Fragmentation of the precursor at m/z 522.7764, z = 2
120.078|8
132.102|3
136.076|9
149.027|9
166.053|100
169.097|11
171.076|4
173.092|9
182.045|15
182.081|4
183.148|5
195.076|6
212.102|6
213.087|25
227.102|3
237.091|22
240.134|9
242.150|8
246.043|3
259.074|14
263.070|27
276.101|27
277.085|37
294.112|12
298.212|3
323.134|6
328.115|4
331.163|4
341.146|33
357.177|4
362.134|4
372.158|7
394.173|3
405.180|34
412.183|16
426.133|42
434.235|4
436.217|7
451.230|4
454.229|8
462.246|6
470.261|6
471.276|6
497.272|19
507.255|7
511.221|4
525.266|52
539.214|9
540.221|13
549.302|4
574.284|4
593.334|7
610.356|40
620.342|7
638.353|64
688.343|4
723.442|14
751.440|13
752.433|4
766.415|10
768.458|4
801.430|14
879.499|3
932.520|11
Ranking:
* LPAGDALLQM(+15.99) | 98%
Modified residues: oxidation on M10; Elemental formula: C45H77N11O15S; Calculated monoisotopic mass: 1043.5321 Da; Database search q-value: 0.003; From protein: Elongation factor 2 (EEF2, P13639); Residues: 344-353; Taxon: Homo sapiens; Measured neutral mass: 1043.538 Da; Residues whose order the peaks leave open: L1-D5
Fragment annotation:
120.078|8 unassigned
132.102|3 unassigned
136.076|9 unassigned
149.027|9 unassigned
166.053|100 y1
169.097|11 unassigned
171.076|4 unassigned
173.092|9 unassigned
182.045|15 unassigned
182.081|4 unassigned
183.148|5 a2
195.076|6 unassigned
212.102|6 unassigned
213.087|25 unassigned
227.102|3 unassigned
237.091|22 unassigned
240.134|9 unassigned
242.150|8 unassigned
246.043|3 unassigned
259.074|14 unassigned
263.070|27 unassigned
276.101|27 y2-H2O
277.085|37 y2-NH3
294.112|12 y2
298.212|3 internal-ALL
323.134|6 unassigned
328.115|4 unassigned
331.163|4 unassigned
341.146|33 internal-PAGD
357.177|4 internal-GDAL
362.134|4 unassigned
372.158|7 unassigned
394.173|3 unassigned
405.180|34 unassigned
412.183|16 internal-PAGDA
426.133|42 unassigned
434.235|4 unassigned
436.217|7 b5-H2O
451.230|4 unassigned
454.229|8 b5
462.246|6 unassigned
470.261|6 unassigned
471.276|6 unassigned
497.272|19 a6
507.255|7 b6-H2O
511.221|4 unassigned
525.266|52 b6
539.214|9 unassigned
540.221|13 unassigned
549.302|4 unassigned
574.284|4 unassigned
593.334|7 unassigned
610.356|40 a7
620.342|7 b7-H2O
638.353|64 b7
688.343|4 unassigned
723.442|14 a8
751.440|13 b8
752.433|4 unassigned
766.415|10 unassigned
768.458|4 unassigned
801.430|14 unassigned
879.499|3 b9
932.520|11 unassigned

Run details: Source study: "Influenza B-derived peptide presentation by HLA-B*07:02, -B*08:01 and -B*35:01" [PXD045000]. Origin (species): Homo sapiens. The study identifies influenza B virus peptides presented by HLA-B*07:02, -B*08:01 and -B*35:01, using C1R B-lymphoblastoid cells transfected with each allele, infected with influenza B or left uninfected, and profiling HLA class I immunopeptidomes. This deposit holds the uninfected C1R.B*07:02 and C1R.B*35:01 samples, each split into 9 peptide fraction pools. Sample conditions: strain: C1R.B*35:01; material: B-lymphoblastoid cells; genotype: transfected with HLA-B*35:01; treatment: uninfected; extract: HLA class I peptides immunopurified with W6/32 antibody; fraction: pool 6. Take into account that no protease digestion was applied to these peptides. For these measurements the instrument was Q Exactive.